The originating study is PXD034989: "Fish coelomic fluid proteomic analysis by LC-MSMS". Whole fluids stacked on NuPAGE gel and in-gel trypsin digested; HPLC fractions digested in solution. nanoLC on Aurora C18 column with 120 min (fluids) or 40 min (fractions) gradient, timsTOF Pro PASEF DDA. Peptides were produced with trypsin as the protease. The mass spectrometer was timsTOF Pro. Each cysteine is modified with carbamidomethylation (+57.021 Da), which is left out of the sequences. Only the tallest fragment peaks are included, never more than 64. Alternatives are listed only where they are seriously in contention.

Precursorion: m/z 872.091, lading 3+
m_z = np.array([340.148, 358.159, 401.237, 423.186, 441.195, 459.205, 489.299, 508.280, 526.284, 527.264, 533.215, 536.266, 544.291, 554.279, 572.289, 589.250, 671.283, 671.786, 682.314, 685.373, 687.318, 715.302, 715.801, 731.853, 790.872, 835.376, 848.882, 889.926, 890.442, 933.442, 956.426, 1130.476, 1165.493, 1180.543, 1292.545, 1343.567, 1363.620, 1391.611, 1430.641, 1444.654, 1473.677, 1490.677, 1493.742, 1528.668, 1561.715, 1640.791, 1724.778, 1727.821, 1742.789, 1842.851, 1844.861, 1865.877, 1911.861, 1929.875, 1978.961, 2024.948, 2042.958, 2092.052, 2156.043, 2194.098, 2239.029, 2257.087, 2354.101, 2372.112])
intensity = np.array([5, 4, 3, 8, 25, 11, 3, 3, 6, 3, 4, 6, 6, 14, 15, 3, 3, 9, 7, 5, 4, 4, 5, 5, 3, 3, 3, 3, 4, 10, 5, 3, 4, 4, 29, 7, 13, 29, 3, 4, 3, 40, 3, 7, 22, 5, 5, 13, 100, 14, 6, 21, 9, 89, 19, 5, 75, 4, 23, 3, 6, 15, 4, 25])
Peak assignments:
489.299,y4+
1493.742,y13+
1640.791,y14+ +M(ox)
1727.821,y15+ +S
1842.851,y16+ +D
1929.875,y17+ +S
2042.958,y18+ +I
2156.043,y19+ +L
2257.087,y20+ +T
2372.112,y21+ +D
358.159,b3+ +ELD
459.205,b4+ +T
572.289,b5+ +L
685.373,b6+ +I
2239.029,b20+
1865.877,y17-CH4SO+
1911.861,y17-H2O+
1978.961,y18-CH4SO+
2024.948,y18-H2O+
2092.052,y19-CH4SO+
2354.101,y21-H2O+
340.148,b3-H2O+
441.195,b4-H2O+
554.279,b5-H2O+
544.291,a5+
Suggested sequence: ELDTLISDSM(ox)AELAAYRDDIQTK
Probability: 0.99
Competing matches: nothing close
Monoisotopic mass: 2613.2480 Da
Backbone bonds with an ion: 11 of 22
Observed mass: 2613.251 Da